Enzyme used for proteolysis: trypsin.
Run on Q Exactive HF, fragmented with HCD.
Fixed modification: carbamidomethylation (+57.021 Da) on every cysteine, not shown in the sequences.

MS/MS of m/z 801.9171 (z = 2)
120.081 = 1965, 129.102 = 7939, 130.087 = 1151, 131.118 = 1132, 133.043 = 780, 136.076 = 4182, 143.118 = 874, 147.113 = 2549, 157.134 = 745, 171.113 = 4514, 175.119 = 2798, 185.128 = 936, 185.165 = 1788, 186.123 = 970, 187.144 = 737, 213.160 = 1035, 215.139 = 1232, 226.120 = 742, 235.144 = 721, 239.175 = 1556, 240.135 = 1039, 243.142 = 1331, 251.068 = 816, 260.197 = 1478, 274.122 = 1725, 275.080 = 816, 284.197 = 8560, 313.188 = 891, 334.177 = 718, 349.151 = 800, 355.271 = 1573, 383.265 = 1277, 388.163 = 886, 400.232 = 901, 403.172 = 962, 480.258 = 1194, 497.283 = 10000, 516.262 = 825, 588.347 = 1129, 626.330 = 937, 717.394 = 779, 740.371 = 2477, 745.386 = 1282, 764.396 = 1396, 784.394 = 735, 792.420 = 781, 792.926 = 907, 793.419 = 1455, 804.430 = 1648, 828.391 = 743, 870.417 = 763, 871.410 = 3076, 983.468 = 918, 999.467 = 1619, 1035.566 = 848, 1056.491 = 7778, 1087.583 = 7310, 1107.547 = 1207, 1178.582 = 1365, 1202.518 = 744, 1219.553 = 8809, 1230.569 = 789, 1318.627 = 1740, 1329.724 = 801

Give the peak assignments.
129.102 y1-H2O; 1087.583 y10; 147.113 y1; 274.122 b2; 355.271 y3-H2O; 260.197 y2; 793.419 precursor-NH3²⁺; 745.386 y14²⁺; 130.087 y1-NH3; 792.926 precursor-H2O²⁺; 388.163 b4; 516.262 b5; 1329.724 y13; 1230.569 b12; 133.043 C(cam) immonium; 870.417 b9

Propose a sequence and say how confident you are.
LCGGKPGEAICSIIK
Reliability: 95%
Probably co-isolated: VALVYGQMNEPPGAR [z=2] - 171.113 b2; 175.119 y1; 284.197 b3; 383.265 b4; 400.232 y4; 497.283 y5; 626.330 y6; 740.371 y7; 871.410 y8; 999.467 y9; 1056.491 y10; 1219.553 y11; 1318.627 y12